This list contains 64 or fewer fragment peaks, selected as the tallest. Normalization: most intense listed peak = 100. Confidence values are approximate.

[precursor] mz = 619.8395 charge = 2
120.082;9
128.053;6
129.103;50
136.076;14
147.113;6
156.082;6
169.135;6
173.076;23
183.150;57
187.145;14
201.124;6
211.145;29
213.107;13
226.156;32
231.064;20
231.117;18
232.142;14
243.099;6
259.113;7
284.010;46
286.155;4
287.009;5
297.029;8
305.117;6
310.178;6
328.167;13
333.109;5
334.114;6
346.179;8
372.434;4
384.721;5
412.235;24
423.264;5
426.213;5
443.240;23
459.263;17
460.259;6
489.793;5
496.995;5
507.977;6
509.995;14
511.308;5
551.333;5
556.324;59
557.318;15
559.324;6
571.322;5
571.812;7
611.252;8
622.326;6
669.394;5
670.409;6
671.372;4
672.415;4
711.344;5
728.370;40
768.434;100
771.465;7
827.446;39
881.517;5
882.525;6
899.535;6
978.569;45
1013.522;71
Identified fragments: 226.156 = b2+ | 232.142 = y2+ | 346.179 = y3+ | 412.235 = b3+ | 426.213 = y4-NH3+ | 443.240 = y4+ | 511.308 = b4+ | 556.324 = y5+ | 571.322 = y10++ | 711.344 = y7-NH3+ | 728.370 = y7+ | 827.446 = y8+ | 1013.522 = y9+
Proposed peptide: PKWVGDLPNGR, probability 99%
PTMs: none
Elemental formula: C56H87N17O15
Error: +6.2 ppm
Bond coverage: 8 of 10
Protein's organism: Homo sapiens
Precursor neutral mass: 1237.664 Da

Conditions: Origin (species): Homo sapiens. MS2 fragmentation method: HCD.